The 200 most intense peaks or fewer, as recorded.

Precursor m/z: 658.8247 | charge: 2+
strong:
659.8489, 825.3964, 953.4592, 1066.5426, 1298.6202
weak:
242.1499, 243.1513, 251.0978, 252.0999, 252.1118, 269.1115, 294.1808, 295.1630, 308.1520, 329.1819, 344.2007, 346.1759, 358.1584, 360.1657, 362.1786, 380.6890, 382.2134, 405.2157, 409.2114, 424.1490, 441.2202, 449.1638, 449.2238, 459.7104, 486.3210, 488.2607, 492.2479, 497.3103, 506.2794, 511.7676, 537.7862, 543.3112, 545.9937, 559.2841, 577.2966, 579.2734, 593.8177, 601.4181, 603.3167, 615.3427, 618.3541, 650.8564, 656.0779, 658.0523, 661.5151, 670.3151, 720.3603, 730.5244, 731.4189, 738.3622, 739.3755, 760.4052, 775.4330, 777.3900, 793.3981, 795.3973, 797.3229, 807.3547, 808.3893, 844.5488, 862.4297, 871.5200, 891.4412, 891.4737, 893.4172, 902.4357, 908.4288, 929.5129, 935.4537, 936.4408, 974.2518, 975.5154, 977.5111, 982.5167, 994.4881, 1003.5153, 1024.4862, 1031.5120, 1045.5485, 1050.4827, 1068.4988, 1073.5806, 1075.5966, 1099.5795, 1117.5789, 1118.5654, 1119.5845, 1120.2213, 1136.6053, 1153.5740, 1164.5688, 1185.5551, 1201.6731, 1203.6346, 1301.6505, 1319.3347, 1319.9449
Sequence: YSLQSK(hib)DDFK
Estimated probability: 90%
Molecular formula: C59H89N13O21 | Error: +4.0 ppm | Matched intensity: 35% | Cleavages seen: 8 of 9 | Protein: Glypican-4 (Gpc4, P51655) | Protein positions: 75-84 | Taxon: Mus musculus | Neutral mass: 1315.635 Da | Order not fixed by the main ion series: F9-K10
Peak assignments:
| m/z | ion |
|---|---|
| 294.1808 | y2 |
| 409.2114 | y3 |
| 738.3622 | y5 |
| 825.3964 | y6 |
| 953.4592 | y7 |
| 1066.5426 | y8 |
| 1153.5740 | y9 |
| 577.2966 | y9^2 |
| 251.0978 | b2 |
| 492.2479 | b4 |
| 579.2734 | b5 |
| 793.3981 | b6 |
| 908.4288 | b7 |
| 720.3603 | y5-H2O |
| 935.4537 | y7-H2O |
| 936.4408 | y7-NH3 |
| 346.1759 | b3-H2O |
| 242.1499 | internal LQ |
| 329.1819 | internal SLQ |
| 543.3112 | internal LQSK(hib) |

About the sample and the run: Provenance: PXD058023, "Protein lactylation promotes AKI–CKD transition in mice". Source species: Mus musculus. Protease for the digest: trypsin. Note that the instrument was timsTOF Pro. Where isotope peaks gave a fragment's charge, it was converted to its singly charged m/z.